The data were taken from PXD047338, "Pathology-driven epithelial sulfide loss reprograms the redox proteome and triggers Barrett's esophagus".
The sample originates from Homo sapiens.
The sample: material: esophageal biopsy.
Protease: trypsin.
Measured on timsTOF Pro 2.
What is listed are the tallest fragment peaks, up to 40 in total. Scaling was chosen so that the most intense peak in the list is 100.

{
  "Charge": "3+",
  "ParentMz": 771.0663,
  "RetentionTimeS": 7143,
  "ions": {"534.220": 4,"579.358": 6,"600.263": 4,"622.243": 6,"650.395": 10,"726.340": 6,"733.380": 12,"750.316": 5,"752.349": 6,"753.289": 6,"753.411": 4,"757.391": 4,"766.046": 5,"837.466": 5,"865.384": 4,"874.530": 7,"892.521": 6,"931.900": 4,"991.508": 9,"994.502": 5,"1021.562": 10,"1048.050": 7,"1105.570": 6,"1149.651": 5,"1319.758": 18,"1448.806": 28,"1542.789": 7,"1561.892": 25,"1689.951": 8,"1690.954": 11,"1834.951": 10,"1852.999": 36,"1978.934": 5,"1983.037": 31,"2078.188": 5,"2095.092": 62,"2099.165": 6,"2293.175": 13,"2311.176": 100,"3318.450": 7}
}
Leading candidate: TDLEM[+31.9898]QIEGLKEELAYLRK (0.90)
Modifications: dioxidation on M5
Theoretical neutral mass: 2310.1777 Da
Mass error: -0.3 ppm
Matched intensity: 71%
Backbone bonds with an ion: 13 of 18
Protein: Keratin, type I cytoskeletal 16 (KRT16, P08779)
Protein positions: 235-253
Taxon: Homo sapiens
Measured neutral mass: 2310.177 Da
Ion assignments:
ion	m/z
int. LEM[+31.9898]Q	534.220
y4	579.358
b5	622.243
y5	650.395
y7	892.521
y16++	991.508
y8	1021.562
y17++	1048.050
y18++	1105.570
y9	1149.651
y11	1319.758
y12	1448.806
y13	1561.892
y14	1689.951
y14 isotope	1690.954
y15-H2O	1834.951
y15	1852.999
y17	2095.092
parent	2311.176